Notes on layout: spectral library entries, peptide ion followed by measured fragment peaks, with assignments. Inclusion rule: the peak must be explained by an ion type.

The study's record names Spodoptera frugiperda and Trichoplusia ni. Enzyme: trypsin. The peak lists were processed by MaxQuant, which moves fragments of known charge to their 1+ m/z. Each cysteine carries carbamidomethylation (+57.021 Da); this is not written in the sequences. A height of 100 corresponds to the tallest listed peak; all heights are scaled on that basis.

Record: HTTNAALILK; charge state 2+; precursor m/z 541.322
129.103 60 y1-H2O
130.086 43 y1-NH3
147.113 99 y1
239.113 58 b2
260.197 100 y2
373.279 20 y3
464.283 25 y9-NH3++
532.817 35 precursor-NH3++
596.281 53 b6
691.349 12 b7-H2O
709.363 89 b7
804.434 17 b8-H2O
822.449 68 b8
843.530 60 y8
944.575 35 y9
Reliability: near certain

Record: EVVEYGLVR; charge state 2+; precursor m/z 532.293
136.076 3 immonium Y
171.113 2 int(GL)
171.150 3 int(VV-CO)
175.119 11 y1
199.144 1 int(VV)
201.124 59 a2
211.108 7 b2-H2O
229.118 38 b2
257.161 1 y2-NH3
274.188 7 y2
310.177 16 b3-H2O
328.188 3 b3
387.271 3 y3
439.219 4 b4-H2O
444.293 43 y4
457.233 1 b4
590.327 2 y5-NH3
607.357 80 y5
718.388 15 y6-H2O
736.400 89 y6
835.469 100 y7
934.545 1 y8
Reliability: near certain

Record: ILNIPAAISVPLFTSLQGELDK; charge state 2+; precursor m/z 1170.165
169.097 2 int(PA)
199.181 8 a2
200.140 10 int(LN-CO)
211.144 1 int(IP)
227.176 18 b2
228.135 7 int(LN)
240.135 11 int(PAA)
262.141 1 y2
341.219 64 b3
353.218 13 int(IPAA)
358.215 1 int(PLF)
375.225 1 y3
426.308 9 a4
440.250 5 int(PAAIS)
454.303 7 b4
459.261 2 int(PLFT)
539.318 2 int(PAAISV)
561.289 5 y5
676.407 3 b7-NH3
689.349 6 y6
693.431 6 b7
802.438 4 y7
806.521 2 b8
889.467 8 y8
990.512 9 y9
1137.579 8 y10
1250.662 2 y11
1329.707 8 y12-H2O
1347.717 100 y12
1446.778 8 y13
1533.821 24 y14
1646.902 10 y15
1717.953 4 y16
1788.969 3 y17
1869.020 2 y18-NH3
1886.047 18 y18
Reliability: near certain